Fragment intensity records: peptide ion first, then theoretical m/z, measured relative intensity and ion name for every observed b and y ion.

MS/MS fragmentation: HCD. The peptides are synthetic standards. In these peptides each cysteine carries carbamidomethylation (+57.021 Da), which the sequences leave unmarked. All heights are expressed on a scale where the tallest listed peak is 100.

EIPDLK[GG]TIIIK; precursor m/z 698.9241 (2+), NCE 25
147.113 1 y1
243.134 3 b2
260.197 1 y2
568.298 1 b5
577.861 100 y9 2+
587.413 2 y5
829.551 2 y6
1057.662 1 y8
1154.714 12 y9

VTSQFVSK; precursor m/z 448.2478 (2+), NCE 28
147.113 16 y1
201.123 27 b2
234.145 14 y2
333.213 7 y3
348.190 2 y6 2+
398.714 3 y7 2+
416.214 2 b4
480.282 16 y4
563.282 4 b5
608.340 8 y5
695.372 100 y6
796.420 78 y7

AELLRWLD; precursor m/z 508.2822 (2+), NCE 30
134.045 12 y1
201.087 72 b2
247.129 6 y2
314.171 14 b3
385.221 3 b6 2+
408.242 5 y6 2+
433.208 2 y3
441.763 1 b7 2+
583.356 17 b5
589.309 28 y4
702.393 55 y5
769.436 24 b6
815.477 100 y6
882.520 6 b7
944.520 7 y7

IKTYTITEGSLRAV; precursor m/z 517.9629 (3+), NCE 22
118.086 4 y1
189.123 6 y2
242.186 8 b2
273.174 5 y5 2+
301.685 10 y6 2+
345.224 11 y3
360.718 6 b6 2+
366.206 9 y7 2+
411.242 21 b7 2+
416.730 48 y8 2+
458.309 15 y4
473.272 3 y9 2+
475.763 14 b8 2+
504.274 8 b9 2+
506.297 10 b4
523.796 2 y10 2+
545.341 22 y5
547.790 2 b10 2+
602.362 100 y6
607.345 18 b5
655.851 3 y12 2+
682.383 6 b12 2+
717.901 6 b13 2+
719.899 6 y13 2+
720.429 38 b6
731.405 42 y7
821.477 13 b7
832.452 25 y8
950.519 4 b8
1007.541 1 b9

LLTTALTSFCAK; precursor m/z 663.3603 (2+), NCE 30
147.113 15 y1
218.150 3 y2
227.175 55 b2
328.223 16 b3
378.181 13 y3
500.308 14 b5
525.249 16 y4
612.281 31 y5
713.329 75 y6
826.413 78 y7
897.450 62 y8
998.498 55 y9
1099.545 100 y10
1212.629 7 y11

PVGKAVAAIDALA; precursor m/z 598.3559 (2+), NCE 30
197.128 8 b2
203.139 22 y2
254.150 2 b3
274.176 2 y3
347.716 5 b8 2+
382.245 6 b4
404.258 8 b9 2+
453.282 6 b5
461.771 100 b10 2+
497.290 45 b11 2+
552.350 8 b6
553.832 2 b12 2+
623.388 9 b7
694.425 16 b8
807.509 10 b9
922.536 13 b10
993.573 45 b11
999.583 2 y11

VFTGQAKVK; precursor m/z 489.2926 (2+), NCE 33
147.113 41 y1
246.181 8 y2
247.144 28 b2
315.700 2 y6 2+
348.192 3 b3
366.224 11 y7 2+
374.276 11 y3
439.758 16 y8 2+
445.313 13 y4
573.372 5 y5
630.393 39 y6
731.441 100 y7
831.472 2 b8
878.509 23 y8

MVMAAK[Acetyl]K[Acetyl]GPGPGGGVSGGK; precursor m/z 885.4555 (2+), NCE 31
147.113 2 y1
204.134 2 y2
231.116 18 b2
261.156 8 y3
348.188 17 y4
362.157 13 b3
433.194 6 b4
447.256 2 y5
504.231 7 b5
548.791 2 y13 2+
561.299 9 y7
633.844 2 y14 2+
674.336 9 b6
715.373 23 y9
772.395 11 y10
844.442 5 b7
869.448 53 y11
926.469 100 y12
1096.575 39 y13
1266.680 15 y14
1337.717 13 y15
1408.754 7 y16
1539.795 3 y17

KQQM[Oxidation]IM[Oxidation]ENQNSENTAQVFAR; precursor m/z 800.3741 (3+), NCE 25
175.119 18 y1
246.156 29 y2
257.161 5 b2
385.219 9 b3
393.224 72 y3
396.691 4 b6 2+
453.743 6 y8 2+
461.212 6 b7 2+
492.293 50 y4
518.234 10 b8 2+
532.255 9 b4
561.781 8 y10 2+
582.263 54 b9 2+
618.802 7 y11 2+
620.352 58 y5
639.284 38 b10 2+
645.339 40 b5
682.800 41 b11 2+
691.389 72 y6
747.322 18 b12 2+
792.374 27 b6
792.436 54 y7
804.343 22 b13 2+
854.867 40 b14 2+
877.892 10 y15 2+
890.385 6 b15 2+
906.479 100 y8
921.417 21 b7
934.434 6 y16 2+
954.415 14 b16 2+
1003.949 16 b17 2+
1035.522 49 y9
1122.554 61 y10
1163.518 21 b9
1236.597 37 y11
1277.561 10 b10
1364.593 7 b11
1493.636 7 b12
1607.741 5 y14

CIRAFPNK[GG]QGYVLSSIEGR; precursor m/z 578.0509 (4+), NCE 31
175.119 5 y1
232.140 11 y2
237.637 2 y4 2+
281.153 1 y5 2+
324.669 4 y6 2+
361.183 22 y3
430.223 4 b3
474.267 17 y4
501.260 4 b4
551.285 5 b8 2+
561.299 28 y5
615.314 3 b9 2+
643.825 2 b10 2+
648.329 100 b5
650.340 6 b16 3+
693.354 2 b17 3+
725.356 12 b11 2+
745.381 4 b6
761.415 20 y7
774.891 11 b12 2+
831.434 5 y14 2+
859.424 9 b7
918.465 3 b15 2+
1101.562 2 b8